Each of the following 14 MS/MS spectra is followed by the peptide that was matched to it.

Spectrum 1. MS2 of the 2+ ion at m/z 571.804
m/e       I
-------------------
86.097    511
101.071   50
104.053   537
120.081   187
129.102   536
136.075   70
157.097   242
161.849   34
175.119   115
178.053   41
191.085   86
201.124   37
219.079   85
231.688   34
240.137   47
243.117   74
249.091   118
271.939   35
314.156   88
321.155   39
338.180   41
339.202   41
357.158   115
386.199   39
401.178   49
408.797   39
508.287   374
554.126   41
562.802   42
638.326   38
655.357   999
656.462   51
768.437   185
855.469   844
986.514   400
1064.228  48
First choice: GVMSIFGLYR
Confidence in the match: high
Explained intensity: 87% | From protein: Type IX secretion system membrane protein PorP/SprF (Fjoh_3951, A5FCV6)
Labelled peaks:
y1 175.119
y2 338.180
y4 508.287
y5 655.357
y6 768.437
y7 855.469
y8 986.514
b2 157.097
y2-NH3 321.155
y5-NH3 638.326
b4-H2O 357.158
a2 129.102
precursor-H2O++ 562.802
internal MS-CO 191.085
internal SI 201.124
internal MS 219.079
Imm-L/I 86.097
Imm-M 104.053
Imm-F 120.081
Imm-Y 136.075

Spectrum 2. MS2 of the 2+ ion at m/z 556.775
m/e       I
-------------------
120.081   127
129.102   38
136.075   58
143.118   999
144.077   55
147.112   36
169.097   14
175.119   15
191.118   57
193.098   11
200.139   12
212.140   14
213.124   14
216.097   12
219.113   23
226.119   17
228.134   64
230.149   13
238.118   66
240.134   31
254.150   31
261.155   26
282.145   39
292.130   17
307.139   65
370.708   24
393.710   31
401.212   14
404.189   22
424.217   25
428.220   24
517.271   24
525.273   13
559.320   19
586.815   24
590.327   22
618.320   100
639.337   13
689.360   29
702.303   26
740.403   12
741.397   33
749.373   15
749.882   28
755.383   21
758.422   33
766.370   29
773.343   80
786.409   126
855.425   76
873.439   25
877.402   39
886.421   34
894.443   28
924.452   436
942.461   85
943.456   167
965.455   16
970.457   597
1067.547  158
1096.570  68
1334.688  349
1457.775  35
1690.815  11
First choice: FAQNDLYNK
Confidence in the match: fairly high
Explained intensity: 10%
Labelled peaks:
y1 147.112
y2 261.155
y3 424.217
y6 766.370
b2 219.113
y1-H2O 129.102
y7-NH3 877.402
a2 191.118
Imm-F 120.081
Imm-Y 136.075

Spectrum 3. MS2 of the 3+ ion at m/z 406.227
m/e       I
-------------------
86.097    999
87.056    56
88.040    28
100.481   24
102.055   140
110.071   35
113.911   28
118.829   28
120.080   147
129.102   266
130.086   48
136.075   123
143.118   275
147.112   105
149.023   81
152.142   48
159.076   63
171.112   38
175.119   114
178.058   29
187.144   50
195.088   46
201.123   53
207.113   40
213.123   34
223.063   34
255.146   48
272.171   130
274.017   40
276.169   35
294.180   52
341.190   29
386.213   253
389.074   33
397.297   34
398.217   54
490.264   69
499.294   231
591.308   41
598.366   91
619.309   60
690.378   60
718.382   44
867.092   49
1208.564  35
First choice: KFDVEVINPR
Confidence in the match: high
Explained intensity: 57% | From protein: Cell division protein FtsI (Penicillin-binding protein 3) (SAMN05444388_10195, A0A1M5FTV0)
Labelled peaks:
y1 175.119
y2 272.171
y3 386.213
y4 499.294
y5 598.366
b2 276.169
b4 490.264
b5 619.309
y2-NH3 255.146
a5 591.308
Imm-L/I 86.097
Imm-N 87.056
Imm-D 88.040
Imm-E 102.055
Imm-F 120.080

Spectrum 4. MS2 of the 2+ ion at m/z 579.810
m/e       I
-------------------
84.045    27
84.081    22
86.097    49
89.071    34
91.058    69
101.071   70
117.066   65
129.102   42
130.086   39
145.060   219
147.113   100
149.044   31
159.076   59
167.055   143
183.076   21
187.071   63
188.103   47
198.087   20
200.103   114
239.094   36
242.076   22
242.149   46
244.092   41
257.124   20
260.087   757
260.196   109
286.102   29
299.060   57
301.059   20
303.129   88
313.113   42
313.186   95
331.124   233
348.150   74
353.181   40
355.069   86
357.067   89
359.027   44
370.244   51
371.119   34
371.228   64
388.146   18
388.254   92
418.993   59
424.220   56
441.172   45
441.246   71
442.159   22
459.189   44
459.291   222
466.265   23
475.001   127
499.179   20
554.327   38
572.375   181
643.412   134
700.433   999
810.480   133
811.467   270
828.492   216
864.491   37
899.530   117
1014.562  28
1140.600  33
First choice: SGDAQGALAQLK
Confidence in the match: high
Explained intensity: 76% | From protein: Tetratricopeptide repeat-containing protein (SAMN05444388_105333, A0A1M5PDG3)
Labelled peaks:
y1 147.113
y2 260.196
y3 388.254
y4 459.291
y5 572.375
y6 643.412
y7 700.433
y8 828.492
y9 899.530
y10 1014.562
b2 145.060
b3 260.087
b4 331.124
y1-H2O 129.102
y1-NH3 130.086
y3-H2O 370.244
y3-NH3 371.228
y8-NH3 811.467
b3-H2O 242.076
b4-H2O 313.113
b5-H2O 441.172
b5-NH3 442.159
b6-NH3 499.179
a2 117.066
a4 303.129
internal DA-CO 159.076
internal DA 187.071
internal AQ 200.103
internal QL 242.149
internal GDA 244.092
internal AQG 257.124
internal LAQ 313.186
Imm-Q-NH3 84.045
Imm-K-NH3 84.081
Imm-L/I 86.097
Imm-Q 101.071

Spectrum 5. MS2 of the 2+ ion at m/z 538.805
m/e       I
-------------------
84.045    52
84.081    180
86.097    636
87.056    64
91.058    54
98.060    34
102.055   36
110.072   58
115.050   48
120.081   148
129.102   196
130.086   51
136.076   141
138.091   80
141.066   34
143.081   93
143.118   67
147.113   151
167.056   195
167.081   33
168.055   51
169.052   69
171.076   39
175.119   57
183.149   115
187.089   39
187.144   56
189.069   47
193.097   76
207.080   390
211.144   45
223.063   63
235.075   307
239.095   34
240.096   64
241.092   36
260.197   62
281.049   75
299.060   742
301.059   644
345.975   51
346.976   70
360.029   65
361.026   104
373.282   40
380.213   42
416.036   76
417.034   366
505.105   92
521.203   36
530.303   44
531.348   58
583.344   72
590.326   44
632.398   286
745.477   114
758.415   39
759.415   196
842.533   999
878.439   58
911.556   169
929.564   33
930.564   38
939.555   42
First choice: M(ox)SPITSALLK
Confidence in the match: high
Explained intensity: 45% | From protein: Carboxyl-terminal processing peptidase-3 (Fjoh_0972, A5FLB4)
Labelled peaks:
y1 147.113
y2 260.197
y3 373.282
y5 531.348
y6 632.398
y7 745.477
y8 842.533
y9 929.564
b2 235.075
y1-H2O 129.102
y1-NH3 130.086
y9-H2O 911.556
b2-CH4SO 171.076
a2 207.080
internal PITSAL 583.344
Imm-K-NH3 84.081
Imm-L/I 86.097
y9 isotope 930.564

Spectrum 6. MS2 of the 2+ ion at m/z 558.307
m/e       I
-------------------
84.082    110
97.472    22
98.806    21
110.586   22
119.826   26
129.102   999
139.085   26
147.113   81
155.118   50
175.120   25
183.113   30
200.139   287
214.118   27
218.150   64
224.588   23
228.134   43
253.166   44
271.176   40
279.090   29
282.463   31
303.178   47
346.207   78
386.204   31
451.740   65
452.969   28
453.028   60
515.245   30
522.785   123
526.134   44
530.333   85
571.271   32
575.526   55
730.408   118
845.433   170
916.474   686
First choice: AKADAEALQAK
Confidence in the match: high
Explained intensity: 81% | From protein: Protein involved in gliding motility SprD (SAMN05444388_108159, A0A1M5RII7)
Labelled peaks:
y1 147.113
y2 218.150
y3 346.207
y5 530.333
y7 730.408
y8 845.433
y9 916.474
y10++ 522.785
b2 200.139
b3 271.176
b4 386.204
y1-H2O 129.102
b2-NH3 183.113
b3-H2O 253.166
Imm-K-NH3 84.082

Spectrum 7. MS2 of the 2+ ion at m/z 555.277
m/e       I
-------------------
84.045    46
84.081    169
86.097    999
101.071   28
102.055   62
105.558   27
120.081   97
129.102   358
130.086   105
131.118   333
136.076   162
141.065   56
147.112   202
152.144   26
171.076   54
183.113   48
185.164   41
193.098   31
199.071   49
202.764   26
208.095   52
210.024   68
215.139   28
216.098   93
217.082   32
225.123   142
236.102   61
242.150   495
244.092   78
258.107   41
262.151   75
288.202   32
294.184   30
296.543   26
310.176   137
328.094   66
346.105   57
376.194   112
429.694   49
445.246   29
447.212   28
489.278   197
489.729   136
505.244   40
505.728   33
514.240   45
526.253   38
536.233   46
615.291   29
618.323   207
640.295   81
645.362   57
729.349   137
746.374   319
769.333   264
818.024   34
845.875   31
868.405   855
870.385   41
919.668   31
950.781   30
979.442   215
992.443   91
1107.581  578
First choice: LQVENSEYK
Confidence in the match: high
Explained intensity: 58%
Labelled peaks:
y1 147.112
y2 310.176
y4 526.253
y5 640.295
y6 769.333
y7 868.405
b2 242.150
y1-H2O 129.102
y1-NH3 130.086
y8-NH3 979.442
y8-H2O++ 489.729
b2-NH3 225.123
internal SE-H2O 199.071
internal EN-CO 216.098
internal SE 217.082
internal EN 244.092
Imm-E-H2O 84.045
Imm-K-NH3 84.081
Imm-L/I 86.097
Imm-Q 101.071
Imm-E 102.055
Imm-Y 136.076

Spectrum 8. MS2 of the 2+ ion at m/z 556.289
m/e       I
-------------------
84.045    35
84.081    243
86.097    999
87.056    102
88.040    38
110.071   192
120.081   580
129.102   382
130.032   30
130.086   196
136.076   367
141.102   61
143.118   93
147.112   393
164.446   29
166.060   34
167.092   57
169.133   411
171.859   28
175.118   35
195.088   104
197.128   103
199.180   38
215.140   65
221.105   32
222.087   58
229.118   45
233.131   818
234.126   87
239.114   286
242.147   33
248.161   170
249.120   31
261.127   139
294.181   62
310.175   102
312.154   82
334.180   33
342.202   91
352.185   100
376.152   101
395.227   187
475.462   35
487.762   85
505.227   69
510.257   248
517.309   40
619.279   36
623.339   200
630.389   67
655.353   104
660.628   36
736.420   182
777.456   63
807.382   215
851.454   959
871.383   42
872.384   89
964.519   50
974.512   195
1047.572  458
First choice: M(ox)LDLLDFTK
Confidence in the match: high
Explained intensity: 61%
Labelled peaks:
y1 147.112
y2 248.161
y3 395.227
y4 510.257
y5 623.339
y6 736.420
y7 851.454
y8 964.519
b2 261.127
b3 376.152
y1-H2O 129.102
y1-NH3 130.086
b2-CH4SO 197.128
b3-CH4SO 312.154
a2 233.131
internal LD 229.118
internal LDL 342.202
Imm-K-NH3 84.081
Imm-L/I 86.097
Imm-D 88.040
Imm-F 120.081

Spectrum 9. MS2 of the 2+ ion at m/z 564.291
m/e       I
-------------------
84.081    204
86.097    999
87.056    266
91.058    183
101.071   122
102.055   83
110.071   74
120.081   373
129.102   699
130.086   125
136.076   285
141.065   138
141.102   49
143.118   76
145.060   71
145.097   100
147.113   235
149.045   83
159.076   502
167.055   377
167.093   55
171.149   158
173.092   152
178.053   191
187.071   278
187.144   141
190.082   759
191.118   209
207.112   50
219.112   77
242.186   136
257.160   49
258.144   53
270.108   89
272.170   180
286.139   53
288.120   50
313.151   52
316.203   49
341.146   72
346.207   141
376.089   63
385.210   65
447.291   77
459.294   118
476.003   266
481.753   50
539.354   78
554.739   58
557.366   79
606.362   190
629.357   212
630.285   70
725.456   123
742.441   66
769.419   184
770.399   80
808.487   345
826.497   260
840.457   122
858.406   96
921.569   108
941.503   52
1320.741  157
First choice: GETAYFIAQK
Confidence in the match: high
Explained intensity: 46%
Labelled peaks:
y1 147.113
y3 346.207
y4 459.294
y5 606.362
y6 769.419
y6++ 385.210
y7 840.457
y8 941.503
b2 187.071
b3 288.120
y1-H2O 129.102
y1-NH3 130.086
y2-H2O 257.160
y2-NH3 258.144
b3-H2O 270.108
b4-H2O 341.146
a2 159.076
Imm-K-NH3 84.081
Imm-L/I 86.097
Imm-Q 101.071
Imm-E 102.055
Imm-F 120.081
Imm-Y 136.076

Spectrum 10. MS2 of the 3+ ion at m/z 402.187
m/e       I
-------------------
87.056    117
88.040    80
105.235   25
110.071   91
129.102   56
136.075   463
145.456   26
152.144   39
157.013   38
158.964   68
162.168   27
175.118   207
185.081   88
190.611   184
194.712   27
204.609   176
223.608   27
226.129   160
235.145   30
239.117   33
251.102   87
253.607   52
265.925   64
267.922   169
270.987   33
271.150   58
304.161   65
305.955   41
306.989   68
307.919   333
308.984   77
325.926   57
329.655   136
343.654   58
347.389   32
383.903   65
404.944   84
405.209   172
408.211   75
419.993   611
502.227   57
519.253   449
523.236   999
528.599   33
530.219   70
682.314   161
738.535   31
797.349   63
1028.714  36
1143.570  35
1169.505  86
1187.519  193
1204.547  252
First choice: NRHDYNTER
Confidence in the match: high
Explained intensity: 53% | From protein: Small ribosomal subunit protein uS15 (rpsO, A5FJZ2)
Labelled peaks:
y1 175.118
y2 304.161
y3 405.209
y4 519.253
y5 682.314
y6 797.349
b2 271.150
b3 408.211
b3++ 204.609
b4 523.236
b5++ 343.654
y4-NH3 502.227
b4-NH3++ 253.607
a1 87.056
precursor 1204.547
Imm-D 88.040
Imm-H 110.071
Imm-Y 136.075

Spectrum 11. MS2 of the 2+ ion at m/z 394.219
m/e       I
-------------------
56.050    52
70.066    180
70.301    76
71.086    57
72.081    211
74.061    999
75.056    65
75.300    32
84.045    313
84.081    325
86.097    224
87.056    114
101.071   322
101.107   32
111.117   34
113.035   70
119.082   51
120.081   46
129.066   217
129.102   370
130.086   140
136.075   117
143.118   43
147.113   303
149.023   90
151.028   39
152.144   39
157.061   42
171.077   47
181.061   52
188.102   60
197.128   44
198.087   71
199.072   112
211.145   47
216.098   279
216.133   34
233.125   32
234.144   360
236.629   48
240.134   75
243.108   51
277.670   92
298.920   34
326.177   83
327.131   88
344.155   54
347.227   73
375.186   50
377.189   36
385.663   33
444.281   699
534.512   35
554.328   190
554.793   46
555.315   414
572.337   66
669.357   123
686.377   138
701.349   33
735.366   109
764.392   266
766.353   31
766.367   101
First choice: TNQPLSK
Confidence in the match: high
Explained intensity: 72%
Labelled peaks:
y1 147.113
y2 234.144
y3 347.227
y4 444.281
y5 572.337
y6 686.377
b2 216.098
b3 344.155
y1-H2O 129.102
y1-NH3 130.086
y2-H2O 216.133
y5-H2O 554.328
y5-NH3 555.315
y5-H2O++ 277.670
y6-NH3 669.357
b2-H2O 198.087
b2-NH3 199.072
b3-NH3 327.131
a1 74.061
a2 188.102
internal PL 211.145
internal NQ 243.108
Imm-P 70.066
Imm-Q-NH3 84.045
Imm-K-NH3 84.081
Imm-L/I 86.097
Imm-N 87.056
Imm-Q 101.071
Imm-K 101.107

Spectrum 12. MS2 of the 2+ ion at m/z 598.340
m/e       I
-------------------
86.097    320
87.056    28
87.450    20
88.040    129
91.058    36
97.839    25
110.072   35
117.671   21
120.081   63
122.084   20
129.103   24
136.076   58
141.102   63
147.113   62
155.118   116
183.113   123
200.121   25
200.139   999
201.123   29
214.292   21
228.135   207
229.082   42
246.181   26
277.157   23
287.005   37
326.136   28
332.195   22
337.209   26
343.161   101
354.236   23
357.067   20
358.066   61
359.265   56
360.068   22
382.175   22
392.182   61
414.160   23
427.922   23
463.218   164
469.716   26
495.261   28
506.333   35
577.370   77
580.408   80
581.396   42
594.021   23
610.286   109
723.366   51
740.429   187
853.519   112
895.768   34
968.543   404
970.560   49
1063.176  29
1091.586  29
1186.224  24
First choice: NIDIYAFLVK
Confidence in the match: high
Explained intensity: 71% | From protein: Polysaccharide export protein (Fjoh_0353, A5FN31)
Labelled peaks:
y1 147.113
y2 246.181
y3 359.265
y4 506.333
y5 577.370
y6 740.429
y7 853.519
y8 968.543
b2 228.135
b3 343.161
y1-H2O 129.103
b3-NH3 326.136
a1 87.056
a2 200.139
internal AFL 332.195
internal YAF 382.175
internal DIY 392.182
internal DIYA 463.218
internal IYAF 495.261
Imm-L/I 86.097
Imm-D 88.040
Imm-F 120.081
Imm-Y 136.076

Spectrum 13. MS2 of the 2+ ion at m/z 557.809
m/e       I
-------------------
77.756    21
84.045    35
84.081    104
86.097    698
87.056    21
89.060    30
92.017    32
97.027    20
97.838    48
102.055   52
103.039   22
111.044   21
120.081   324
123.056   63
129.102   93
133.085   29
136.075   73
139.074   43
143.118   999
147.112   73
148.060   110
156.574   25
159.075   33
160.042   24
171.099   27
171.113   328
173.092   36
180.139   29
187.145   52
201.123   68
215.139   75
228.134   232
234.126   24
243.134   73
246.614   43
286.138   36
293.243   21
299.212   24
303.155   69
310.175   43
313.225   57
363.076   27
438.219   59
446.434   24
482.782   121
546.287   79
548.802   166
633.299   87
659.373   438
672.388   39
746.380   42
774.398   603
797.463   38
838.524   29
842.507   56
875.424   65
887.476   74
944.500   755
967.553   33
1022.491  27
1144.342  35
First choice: GLGLDLRLEE
Confidence in the match: high
Explained intensity: 68% | From protein: DNA-directed RNA polymerase subunit beta (rpoB, A5FIJ3)
Labelled peaks:
y1 148.060
y4 546.287
y5 659.373
y6 774.398
y7 887.476
y8 944.500
b2 171.113
b3 228.134
b8 838.524
b9 967.553
a2 143.118
precursor-H2O++ 548.802
internal LE-CO 215.139
internal LE 243.134
internal GLD 286.138
Imm-E-H2O 84.045
Imm-L/I 86.097
Imm-E 102.055

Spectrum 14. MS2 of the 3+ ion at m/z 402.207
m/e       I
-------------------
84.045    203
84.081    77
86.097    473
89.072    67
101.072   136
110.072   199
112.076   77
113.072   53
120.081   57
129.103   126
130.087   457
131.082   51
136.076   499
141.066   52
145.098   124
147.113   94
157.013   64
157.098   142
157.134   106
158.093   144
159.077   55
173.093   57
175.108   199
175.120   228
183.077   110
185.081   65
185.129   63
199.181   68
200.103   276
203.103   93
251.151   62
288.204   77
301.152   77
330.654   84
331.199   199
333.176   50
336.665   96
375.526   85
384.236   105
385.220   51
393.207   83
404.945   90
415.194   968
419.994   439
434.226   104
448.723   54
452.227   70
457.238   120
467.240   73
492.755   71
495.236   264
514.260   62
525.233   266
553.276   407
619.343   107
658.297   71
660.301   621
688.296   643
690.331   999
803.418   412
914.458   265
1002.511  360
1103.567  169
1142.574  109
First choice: TTAQIHTNYR
Confidence in the match: high
Explained intensity: 49% | From protein: Outer membrane protein beta-barrel domain-containing protein (BKM63_07515, A0A1J7CAI1)
Labelled peaks:
y1 175.120
y3 452.227
y4 553.276
y5 690.331
y6 803.418
y8 1002.511
y9 1103.567
b2 203.103
b8++ 434.226
y1-NH3 158.093
y5-H2O++ 336.665
y6-H2O++ 393.207
y7-NH3 914.458
y7-H2O++ 457.238
y8-H2O++ 492.755
a2 175.108
internal TA-CO 145.098
internal TA 173.093
internal AQ 200.103
internal IH 251.151
internal TAQ 301.152
Imm-Q-NH3 84.045
Imm-L/I 86.097
Imm-Q 101.072
Imm-H 110.072
Imm-Y 136.076

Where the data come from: The origin of the sample is Flavobacterium johnsoniae. The sample was digested using trypsin. MS used: Q Exactive Plus. Multiply charged fragments may be listed at their singly charged m/z, since the data were charge-deconvoluted.